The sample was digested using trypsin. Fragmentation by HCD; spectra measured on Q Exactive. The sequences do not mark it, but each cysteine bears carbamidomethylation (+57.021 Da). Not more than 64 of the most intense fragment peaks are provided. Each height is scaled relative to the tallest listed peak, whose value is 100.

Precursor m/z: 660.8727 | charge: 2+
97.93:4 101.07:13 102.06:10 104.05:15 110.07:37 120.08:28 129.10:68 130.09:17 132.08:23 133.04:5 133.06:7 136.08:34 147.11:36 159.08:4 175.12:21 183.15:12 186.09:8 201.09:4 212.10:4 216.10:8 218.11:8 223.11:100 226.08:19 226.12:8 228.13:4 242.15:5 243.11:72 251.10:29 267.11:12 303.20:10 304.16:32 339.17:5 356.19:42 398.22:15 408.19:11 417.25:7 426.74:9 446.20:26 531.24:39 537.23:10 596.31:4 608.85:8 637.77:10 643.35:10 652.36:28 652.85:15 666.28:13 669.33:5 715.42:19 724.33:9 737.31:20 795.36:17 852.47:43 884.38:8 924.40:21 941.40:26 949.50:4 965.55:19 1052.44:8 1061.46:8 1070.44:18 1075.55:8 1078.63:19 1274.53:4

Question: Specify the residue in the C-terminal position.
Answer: K, lysine.

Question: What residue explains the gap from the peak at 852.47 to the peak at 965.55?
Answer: Peak-to-peak difference 113.08; matches leucine or isoleucine (L/I), residue mass 113.08.

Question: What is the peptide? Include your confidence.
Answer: NQLLHNALNGVK [0.99]

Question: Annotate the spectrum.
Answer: y1 (147.11), y3 (303.20), y4 (417.25), y8 (852.47), y8(2+) (426.74), y9 (965.55), y10 (1078.63), b2 (243.11), b3 (356.19), y1-H2O (129.10), y1-NH3 (130.09), b2-NH3 (226.08), b3-NH3 (339.17), parent-NH3(2+) (652.36), Q immonium (101.07), H immonium (110.07)

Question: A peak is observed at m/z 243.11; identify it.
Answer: At m/z 243.11: b2, corresponding to the first 2 residues (NQ), charge 1+.

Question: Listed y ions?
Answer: y1, y3, y4, y8, y9 and y10.

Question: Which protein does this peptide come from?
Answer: Uncharacterized protein (NEMVEDRAFT_v1g244297, A7SCG8), residues 384 to 395.